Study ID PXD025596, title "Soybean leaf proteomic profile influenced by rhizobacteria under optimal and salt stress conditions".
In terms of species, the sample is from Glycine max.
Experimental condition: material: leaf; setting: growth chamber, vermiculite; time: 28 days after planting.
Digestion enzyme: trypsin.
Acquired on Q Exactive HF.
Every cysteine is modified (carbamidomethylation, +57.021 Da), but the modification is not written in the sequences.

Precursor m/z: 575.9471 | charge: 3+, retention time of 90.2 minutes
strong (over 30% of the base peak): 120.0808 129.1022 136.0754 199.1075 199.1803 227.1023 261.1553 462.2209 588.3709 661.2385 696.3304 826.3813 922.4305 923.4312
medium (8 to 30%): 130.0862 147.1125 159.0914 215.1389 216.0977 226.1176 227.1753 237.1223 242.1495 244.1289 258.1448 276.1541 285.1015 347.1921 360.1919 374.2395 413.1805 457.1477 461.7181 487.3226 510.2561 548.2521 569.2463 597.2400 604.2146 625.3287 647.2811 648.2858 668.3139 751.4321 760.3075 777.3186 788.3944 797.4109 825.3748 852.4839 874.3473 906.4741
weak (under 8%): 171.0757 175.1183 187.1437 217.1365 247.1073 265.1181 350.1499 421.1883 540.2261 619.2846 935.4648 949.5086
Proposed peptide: HM(ox)DGFGVNTYTLINK, 99%
Formula: C76H116N20O24S | Calculated mass: 1724.8192 Da | Explained intensity: 37% | Bonds covered: 12 of 14 | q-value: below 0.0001 | Precursor neutral mass: 1724.819 Da
Fragment annotation: F immonium 120.0808 | y(1)-18 129.1022 | y(1)-17 130.0862 | Y immonium 136.0754 | y(1) 147.1125 | y(2)-17 244.1289 | y(2) 261.1553 | b(2) 285.1015 | y(3) 374.2395 | b(4) 457.1477 | y(4) 487.3226 | y(5) 588.3709 | b(6)-64 597.2400 | b(5) 604.2146 | b(6) 661.2385 | y(6) 751.4321 | b(7) 760.3075 | y(7) 852.4839 | b(8) 874.3473